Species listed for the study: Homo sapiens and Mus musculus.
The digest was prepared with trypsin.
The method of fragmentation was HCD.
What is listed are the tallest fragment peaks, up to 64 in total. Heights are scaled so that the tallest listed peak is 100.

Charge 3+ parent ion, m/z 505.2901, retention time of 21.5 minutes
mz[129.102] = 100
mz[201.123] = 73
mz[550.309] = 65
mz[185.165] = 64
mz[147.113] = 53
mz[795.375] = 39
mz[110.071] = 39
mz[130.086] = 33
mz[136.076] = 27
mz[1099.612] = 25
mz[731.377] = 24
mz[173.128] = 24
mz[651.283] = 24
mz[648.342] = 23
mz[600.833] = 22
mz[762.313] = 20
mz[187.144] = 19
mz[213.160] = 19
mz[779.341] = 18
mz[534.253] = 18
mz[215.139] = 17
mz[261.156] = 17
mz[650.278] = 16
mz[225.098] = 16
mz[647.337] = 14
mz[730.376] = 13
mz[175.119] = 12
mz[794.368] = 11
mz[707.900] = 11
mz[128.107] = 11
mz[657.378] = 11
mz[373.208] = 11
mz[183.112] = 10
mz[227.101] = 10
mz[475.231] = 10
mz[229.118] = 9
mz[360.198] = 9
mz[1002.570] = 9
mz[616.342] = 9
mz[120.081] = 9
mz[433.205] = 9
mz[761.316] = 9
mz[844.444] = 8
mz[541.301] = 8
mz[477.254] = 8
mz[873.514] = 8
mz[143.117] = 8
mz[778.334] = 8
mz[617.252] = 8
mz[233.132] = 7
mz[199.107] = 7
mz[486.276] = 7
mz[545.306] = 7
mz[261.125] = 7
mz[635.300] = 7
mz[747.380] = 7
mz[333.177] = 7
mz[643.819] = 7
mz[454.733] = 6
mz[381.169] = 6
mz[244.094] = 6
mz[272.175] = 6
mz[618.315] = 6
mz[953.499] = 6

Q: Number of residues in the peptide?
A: Its length is 13 residues.

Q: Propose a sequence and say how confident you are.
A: VTLTPEEEARLKK
How sure: 99%

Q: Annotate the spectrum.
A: 129.102 -> y1-H2O, 130.086 -> y1-NH3, 147.113 -> y1, 173.128 -> a2, 183.112 -> b2-H2O, 201.123 -> b2, 541.301 -> y9-H2O++, 550.309 -> y9++, 600.833 -> y10++, 657.378 -> y11++, 707.900 -> y12++, 873.514 -> y7, 1099.612 -> y9

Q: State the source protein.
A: L-lactate dehydrogenase A chain (Ldha, P06151, Mus musculus), residues 306 to 318.

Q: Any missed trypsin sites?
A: n = 2; after R10 and K12.